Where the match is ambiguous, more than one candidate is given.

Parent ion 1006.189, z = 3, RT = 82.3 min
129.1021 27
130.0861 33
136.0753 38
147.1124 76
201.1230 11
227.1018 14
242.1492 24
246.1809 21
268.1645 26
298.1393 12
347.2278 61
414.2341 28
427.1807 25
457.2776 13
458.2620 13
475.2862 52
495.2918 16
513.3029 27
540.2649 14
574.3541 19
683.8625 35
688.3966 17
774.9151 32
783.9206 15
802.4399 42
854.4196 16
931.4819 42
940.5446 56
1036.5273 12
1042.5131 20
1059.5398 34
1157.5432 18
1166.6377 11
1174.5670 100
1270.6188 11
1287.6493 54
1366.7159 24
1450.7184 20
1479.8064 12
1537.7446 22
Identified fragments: 147.1124 y1; 246.1809 y2; 347.2278 y3; 475.2862 y4; 574.3541 y5; 688.3966 y6; 802.4399 y7; 931.4819 y8; 1059.5398 y9; 1174.5670 y10; 1287.6493 y11; 1450.7184 y12; 1537.7446 y13; 414.2341 b4; 513.3029 b5; 940.5446 b9; 1166.6377 b11; 1366.7159 b13; 683.8625 b13^2; 1479.8064 b14; 783.9206 b15^2; 129.1021 y1-18; 130.0861 y1-17; 457.2776 y4-18; 458.2620 y4-17; 1042.5131 y9-17; 1157.5432 y10-17; 1270.6188 y11-17; 268.1645 b3-18; 495.2918 b5-18; 774.9151 b15-18^2; 201.1230 int(LS); 227.1018 int(PE); 242.1492 int(IQ); 298.1393 int(PEA); 427.1807 int(PEAE); 540.2649 int(PEAEL); 136.0753 imm(Y)
Hits: {"ATIQVGEKLPEAELSYLDQENNVQTVK": "very high"}
Formula: C131H214N34O47
Intensity explained: 98%
Protein: peptidylprolyl isomerase (AXG93_1406s1220, A0A176W0D8)
Organism: Marchantia polymorpha
Neutral mass: 3015.545 Da
Order taken from the database: A1-Q4, G6-L9, P10-E11, A12-E13

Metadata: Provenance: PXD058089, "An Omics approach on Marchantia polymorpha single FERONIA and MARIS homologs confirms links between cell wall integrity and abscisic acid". The analysed material came from Marchantia polymorpha. The sample: run type: fraction series; material: thallus with rhizoids; pooled conditions: Tak-1, Tak-2, Mpfer-1, Mpmri-1; extract: strong cation exchange fractionation; fraction: SCX fraction 6. Peptides were produced with trypsin as the protease. Spectra from Q Exactive Plus, fragmentation method HCD.